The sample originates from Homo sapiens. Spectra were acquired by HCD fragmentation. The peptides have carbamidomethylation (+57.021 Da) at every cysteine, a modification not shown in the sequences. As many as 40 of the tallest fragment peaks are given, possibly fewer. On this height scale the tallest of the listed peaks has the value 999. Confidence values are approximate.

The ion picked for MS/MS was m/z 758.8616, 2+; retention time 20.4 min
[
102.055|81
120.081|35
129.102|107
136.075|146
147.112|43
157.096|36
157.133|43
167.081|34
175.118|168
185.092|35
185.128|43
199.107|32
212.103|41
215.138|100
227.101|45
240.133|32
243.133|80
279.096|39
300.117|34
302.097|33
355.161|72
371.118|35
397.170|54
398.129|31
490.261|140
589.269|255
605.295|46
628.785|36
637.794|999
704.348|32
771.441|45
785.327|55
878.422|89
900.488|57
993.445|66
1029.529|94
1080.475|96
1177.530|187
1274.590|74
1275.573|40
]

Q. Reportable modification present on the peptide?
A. The answer is no.

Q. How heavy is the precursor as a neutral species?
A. 1515.709 Da, from (m/z − 1.00728) × 2.

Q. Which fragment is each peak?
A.
175.118: y1 +R
490.261: y4 +LSD
878.422: y8
993.445: y9 +D
1080.475: y10 +S
1177.530: y11 +P
589.269: y11++
1274.590: y12 +P
637.794: y12++
243.133: b2 +IE
628.785: y12-H2O++
215.138: a2
157.096: int PS-CO
167.081: int PS-H2O
185.092: int PS
199.107: int EP-CO
227.101: int EP
300.117: int PSD
397.170: int PPSD
102.055: imm E

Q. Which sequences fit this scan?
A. IEPPSDSSVDLSDR
Confidence in the match: high, 99%